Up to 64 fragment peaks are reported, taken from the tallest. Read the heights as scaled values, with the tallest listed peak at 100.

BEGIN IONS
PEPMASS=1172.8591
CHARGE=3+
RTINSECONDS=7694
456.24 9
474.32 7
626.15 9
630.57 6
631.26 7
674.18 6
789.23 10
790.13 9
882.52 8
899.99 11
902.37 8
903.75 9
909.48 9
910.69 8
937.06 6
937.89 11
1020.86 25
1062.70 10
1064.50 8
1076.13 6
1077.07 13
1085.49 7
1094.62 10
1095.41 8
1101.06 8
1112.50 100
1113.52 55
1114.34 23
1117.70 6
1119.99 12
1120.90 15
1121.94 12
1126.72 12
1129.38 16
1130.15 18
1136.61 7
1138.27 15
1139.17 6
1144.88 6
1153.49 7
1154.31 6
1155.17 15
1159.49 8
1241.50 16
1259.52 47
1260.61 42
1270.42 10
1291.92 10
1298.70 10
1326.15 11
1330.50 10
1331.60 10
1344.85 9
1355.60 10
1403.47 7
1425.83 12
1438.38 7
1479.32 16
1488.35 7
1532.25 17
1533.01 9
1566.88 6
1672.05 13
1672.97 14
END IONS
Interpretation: C[+57.0215]Q[-17.0265]LASTYNDC[+57.0215]LNENMIEFAFPLDLAEEAVR 35%
Observed mass: 3515.555 Da
Annotation:
* 474.32 = y(4)
* 674.18 = y(6)
* 902.37 = y(8)
* 1112.50 = y(10)
* 1259.52 = y(11)
* 630.57 = y(11)++
* 1330.50 = y(12)
* 1298.70 = y(22)++
* 1355.60 = y(23)++
* 1566.88 = y(27)++
* 1020.86 = b(17)++
* 1129.38 = b(19)++
* 1672.05 = b(29)++
* 626.15 = b(6)-H2O
* 789.23 = b(7)-H2O
* 456.24 = b(4) or y(4)-H2O
* 1241.50 = y(21)++ or y(11)-H2O
* 1113.52 = y(10) 13C
* 1260.61 = y(11) 13C

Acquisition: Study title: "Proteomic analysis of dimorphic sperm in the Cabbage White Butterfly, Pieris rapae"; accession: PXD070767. Source organism: Pieris rapae rapae. The study characterizes the sperm proteome of the Cabbage White butterfly, comparing fertilizing eupyrene sperm with anucleate apyrene sperm. Sperm morphs were separated by panning from wild-caught adult males, pooled three males per biological replicate (six per morph), and analyzed label-free with technical replicates. Sample conditions: health: wild-caught adult male. Digestion: trypsin. Fragmentation: CID; instrument: Orbitrap Fusion Lumos. Fragment tolerance: 0.5 m/z.